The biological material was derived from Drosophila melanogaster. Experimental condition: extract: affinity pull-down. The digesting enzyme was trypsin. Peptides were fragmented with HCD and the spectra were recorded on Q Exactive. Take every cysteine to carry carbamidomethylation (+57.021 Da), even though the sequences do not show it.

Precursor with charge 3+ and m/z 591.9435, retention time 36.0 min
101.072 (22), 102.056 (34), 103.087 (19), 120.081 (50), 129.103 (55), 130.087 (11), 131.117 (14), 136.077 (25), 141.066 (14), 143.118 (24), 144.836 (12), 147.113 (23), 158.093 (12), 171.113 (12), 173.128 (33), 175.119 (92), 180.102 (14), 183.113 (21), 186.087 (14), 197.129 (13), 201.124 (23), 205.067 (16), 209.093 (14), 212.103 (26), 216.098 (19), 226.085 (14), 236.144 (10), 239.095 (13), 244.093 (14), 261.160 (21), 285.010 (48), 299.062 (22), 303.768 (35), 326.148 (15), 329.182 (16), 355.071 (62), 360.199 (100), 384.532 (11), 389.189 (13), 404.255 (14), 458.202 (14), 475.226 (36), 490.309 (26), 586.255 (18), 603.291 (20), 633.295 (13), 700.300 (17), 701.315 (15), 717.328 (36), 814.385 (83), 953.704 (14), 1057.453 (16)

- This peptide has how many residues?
  17 residues long.

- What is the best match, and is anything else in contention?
  - LSAGLM[Oxidation]GANEPNQDGQR (very high, 99%)

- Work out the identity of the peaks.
  360.20  y3
175.12  y1
814.39  y7
475.23  y4
717.33  y6
102.06  imm E
173.13  a2
212.10  PN internal
143.12  GL-CO internal
201.12  b2
101.07  imm Q
183.11  b2-H2O
603.29  y5
216.10  SAG internal
586.26  y5-NH3
700.30  y6-NH3
329.18  b4
1057.45  y9
186.09  AN internal
458.20  y4-NH3
244.09  NE internal
171.11  GL internal
158.09  y1-NH3

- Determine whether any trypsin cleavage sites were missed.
  Missed sites: 0.